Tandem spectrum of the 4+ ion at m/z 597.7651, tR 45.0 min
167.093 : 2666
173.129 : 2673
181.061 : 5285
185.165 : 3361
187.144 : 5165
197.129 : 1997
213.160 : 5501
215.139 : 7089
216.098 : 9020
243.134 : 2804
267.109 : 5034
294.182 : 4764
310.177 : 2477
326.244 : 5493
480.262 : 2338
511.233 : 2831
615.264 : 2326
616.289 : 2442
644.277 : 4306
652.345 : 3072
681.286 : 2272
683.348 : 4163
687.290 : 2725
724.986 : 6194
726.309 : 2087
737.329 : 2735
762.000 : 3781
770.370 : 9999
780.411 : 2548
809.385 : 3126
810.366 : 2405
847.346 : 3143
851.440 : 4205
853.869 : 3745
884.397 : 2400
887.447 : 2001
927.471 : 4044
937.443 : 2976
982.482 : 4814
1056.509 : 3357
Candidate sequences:
* SQLESHSDQNMH[+57.0215]QAEEWFK, low
* SQLESHSDQNM[+57.0215]HQAEEWFK, very low
* SQLESH[+57.0215]SDQNMHQAEEWFK, very low
Ion assignments for the leading candidate: [(216.098, "b2"), (294.182, "y2"), (480.262, "y3"), (615.264, "y14^3+"), (644.277, "y15^3+"), (687.290, "y16^3+"), (724.986, "y17^3+"), (726.309, "b12^2+"), (809.385, "y6"), (853.869, "y13^2+"), (937.443, "y7")]

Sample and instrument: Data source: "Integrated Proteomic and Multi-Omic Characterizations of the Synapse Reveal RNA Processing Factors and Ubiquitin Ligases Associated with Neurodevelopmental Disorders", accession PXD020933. Species in the dataset: Homo sapiens and Mus musculus. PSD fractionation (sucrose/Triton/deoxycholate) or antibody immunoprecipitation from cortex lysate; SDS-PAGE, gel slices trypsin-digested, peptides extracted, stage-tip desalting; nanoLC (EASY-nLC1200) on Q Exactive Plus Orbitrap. Sample details: strain: hiPSC-derived induced neurons; material: induced neurons; time: 3 weeks; extract: postsynaptic density fraction. The digesting enzyme was trypsin. Acquired with HCD fragmentation.